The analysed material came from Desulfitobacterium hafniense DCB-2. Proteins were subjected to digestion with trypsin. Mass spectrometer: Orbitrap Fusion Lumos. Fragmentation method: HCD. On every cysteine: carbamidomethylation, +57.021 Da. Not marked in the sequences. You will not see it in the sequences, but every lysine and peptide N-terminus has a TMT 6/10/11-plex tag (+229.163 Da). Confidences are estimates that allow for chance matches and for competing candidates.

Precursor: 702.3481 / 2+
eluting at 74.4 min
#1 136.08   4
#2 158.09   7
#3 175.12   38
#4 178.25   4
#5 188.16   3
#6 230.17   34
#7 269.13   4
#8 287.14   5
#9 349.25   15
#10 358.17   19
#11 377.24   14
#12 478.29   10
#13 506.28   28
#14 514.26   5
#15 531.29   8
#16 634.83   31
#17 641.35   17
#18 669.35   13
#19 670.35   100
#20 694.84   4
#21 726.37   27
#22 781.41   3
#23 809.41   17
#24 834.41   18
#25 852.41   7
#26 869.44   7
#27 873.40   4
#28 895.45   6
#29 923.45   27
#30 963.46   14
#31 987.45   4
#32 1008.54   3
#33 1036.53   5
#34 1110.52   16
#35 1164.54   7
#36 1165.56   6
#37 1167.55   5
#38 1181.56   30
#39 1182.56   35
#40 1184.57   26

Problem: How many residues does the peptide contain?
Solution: Residue count: 9.

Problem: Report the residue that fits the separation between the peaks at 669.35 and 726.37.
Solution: Observed difference: 57.02. Matching residue: glycine (G). Residue mass: 57.02.

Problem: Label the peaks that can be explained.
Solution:
- 136.08: Imm-Y
- 158.09: y1-NH3
- 175.12: y1
- 230.17: tag ion
- 287.14: y2-NH3
- 349.25: a1
- 377.24: b1
- 478.29: a2
- 506.28: b2
- 514.26: y4-NH3
- 531.29: y4
- 641.35: a3
- 669.35: b3
- 670.35: parent-CH4SO²⁺
- 726.37: b4
- 809.41: b5-CH4SO
- 834.41: y7-CH4SO
- 873.40: b5
- 923.45: b6-CH4SO
- 963.46: y8-CH4SO
- 987.45: b6
- 1036.53: b7-CH4SO

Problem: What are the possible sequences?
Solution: FEYGM[+15.9949]NLER
Estimated probability: 0.99

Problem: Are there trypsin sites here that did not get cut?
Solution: Count: 0.